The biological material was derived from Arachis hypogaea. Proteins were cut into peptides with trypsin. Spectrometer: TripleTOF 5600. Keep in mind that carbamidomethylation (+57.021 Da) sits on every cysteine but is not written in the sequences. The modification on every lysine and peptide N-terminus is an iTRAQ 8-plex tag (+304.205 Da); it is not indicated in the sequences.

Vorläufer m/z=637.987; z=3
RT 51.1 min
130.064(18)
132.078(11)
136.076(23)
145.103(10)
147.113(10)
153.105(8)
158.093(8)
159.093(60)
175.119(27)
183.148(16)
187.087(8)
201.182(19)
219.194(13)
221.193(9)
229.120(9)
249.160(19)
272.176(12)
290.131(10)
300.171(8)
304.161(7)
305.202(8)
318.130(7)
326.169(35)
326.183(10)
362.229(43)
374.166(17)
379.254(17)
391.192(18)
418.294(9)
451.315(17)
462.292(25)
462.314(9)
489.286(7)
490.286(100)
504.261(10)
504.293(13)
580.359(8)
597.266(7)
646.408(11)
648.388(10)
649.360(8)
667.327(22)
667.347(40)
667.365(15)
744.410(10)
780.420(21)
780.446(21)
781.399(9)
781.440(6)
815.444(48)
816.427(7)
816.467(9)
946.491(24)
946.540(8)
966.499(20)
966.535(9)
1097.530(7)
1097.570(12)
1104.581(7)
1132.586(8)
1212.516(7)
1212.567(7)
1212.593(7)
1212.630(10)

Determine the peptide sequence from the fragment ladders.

The precursor at m/z 637.987 with charge 3+ has a neutral mass of 1910.939 Da.

Reading from the C-terminal end, the y series starts at water plus a proton (19.018):
y1 175.119: +156.101 = R
y2 304.161: +129.042 = E
y3 391.192: +87.031 = S
y4 504.293: +113.101 = L/I
y5 667.347: +163.054 = Y
y6 780.420: +113.073 = L/I
y7 966.499: +186.079 = W
y8 1097.530: +131.031 = M
y9 1212.567: +115.037 = D
From the final y ion to the full peptide (MH+): 699.38 = unidentified residues

From a start of one proton (1.007), the b ions read from the N-terminal end:
b1 362.229: +361.222 = G with the terminal +304.21
b2 490.286: +128.057 = Q
b? 815.444: +325.158 = unidentified residues
b? 946.491: +131.047 = M
b? 1132.586: +186.095 = W

The complement of y 1212.567 lies 210.10 from b 490.286: unidentified residues

The steps fix GQ[210.10]DMWLYLSER, where a mass stands for residues that they leave open. L stands for leucine or isoleucine, which have the same mass.

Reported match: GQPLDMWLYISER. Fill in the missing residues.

210.10 Da is PL, whose residues add up to 210.137.
The peptide's calculated mass is 1910.987 Da.

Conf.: 0.99
Assignments: 175.119 = y1 +R, 304.161 = y2 +E, 391.192 = y3 +S, 504.293 = y4 +I, 667.347 = y5 +Y, 780.420 = y6 +L, 966.499 = y7 +W, 1097.530 = y8 +M, 1212.567 = y9 +D, 362.229 = b1 +G, 490.286 = b2 +Q, 815.444 = b5 +PLD, 946.491 = b6 +M, 1132.586 = b7 +W, 158.093 = y1-NH3, 374.166 = y3-NH3, 462.292 = a2, 1104.581 = a7, 229.120 = internal LD, 272.176 = internal WL-CO, 290.131 = internal MW-CO, 300.171 = internal WL, 318.130 = internal MW, 326.169 = internal PLD, 136.076 = imm Y, 159.093 = imm W